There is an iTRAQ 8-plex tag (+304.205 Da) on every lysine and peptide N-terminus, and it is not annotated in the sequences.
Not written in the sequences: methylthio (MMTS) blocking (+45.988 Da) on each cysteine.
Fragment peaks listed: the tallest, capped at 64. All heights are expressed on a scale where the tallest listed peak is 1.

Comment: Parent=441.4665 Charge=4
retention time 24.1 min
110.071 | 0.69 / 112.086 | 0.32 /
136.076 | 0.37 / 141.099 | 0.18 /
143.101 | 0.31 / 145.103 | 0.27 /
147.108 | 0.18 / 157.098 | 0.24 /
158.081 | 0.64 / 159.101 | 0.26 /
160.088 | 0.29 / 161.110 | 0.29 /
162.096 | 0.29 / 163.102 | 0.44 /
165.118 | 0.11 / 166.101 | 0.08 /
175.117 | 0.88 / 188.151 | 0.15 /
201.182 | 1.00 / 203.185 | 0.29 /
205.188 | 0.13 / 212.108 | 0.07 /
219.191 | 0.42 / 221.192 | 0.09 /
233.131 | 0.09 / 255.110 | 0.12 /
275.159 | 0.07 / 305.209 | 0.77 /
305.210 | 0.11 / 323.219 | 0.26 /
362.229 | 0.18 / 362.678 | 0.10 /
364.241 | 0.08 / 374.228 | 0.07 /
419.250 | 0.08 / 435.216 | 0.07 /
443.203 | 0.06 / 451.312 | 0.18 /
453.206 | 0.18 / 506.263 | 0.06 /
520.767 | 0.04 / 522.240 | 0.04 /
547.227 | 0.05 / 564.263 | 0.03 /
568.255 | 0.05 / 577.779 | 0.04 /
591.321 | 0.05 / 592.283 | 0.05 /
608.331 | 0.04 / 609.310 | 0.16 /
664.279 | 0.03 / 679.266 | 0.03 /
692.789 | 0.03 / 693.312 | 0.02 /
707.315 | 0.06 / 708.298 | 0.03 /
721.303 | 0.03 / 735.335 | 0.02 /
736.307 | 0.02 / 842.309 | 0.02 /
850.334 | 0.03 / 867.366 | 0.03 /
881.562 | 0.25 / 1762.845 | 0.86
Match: GGGDRYEDRYDR
Estimated probability: 99%
Modified residues: only the fixed ones; Precursor mass error: +1.8 ppm; Bond coverage: 6 of 11; From protein: Eukaryotic translation initiation factor 4B (EIF4B, P23588); Observed mass: 1761.837 Da
Fragment assignments: y1 at 175.117, y3 at 453.206, y4 at 609.310, y5 2+ at 362.678, b1 at 362.229, b2 at 419.250, b8 2+ at 577.779, y4-NH3 at 592.283, y5-NH3 at 707.315, y10-NH3 2+ at 664.279, y11-NH3 2+ at 692.789, immonium R-NH3 at 112.086, immonium Y at 136.076, intact tag at 305.210

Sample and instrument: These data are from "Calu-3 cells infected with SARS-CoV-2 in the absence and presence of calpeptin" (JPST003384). Organism of origin: Homo sapiens. Conditions of this sample: strain: Calu-3; material: cells. Digested with trypsin. Which instrument? TripleTOF 5600.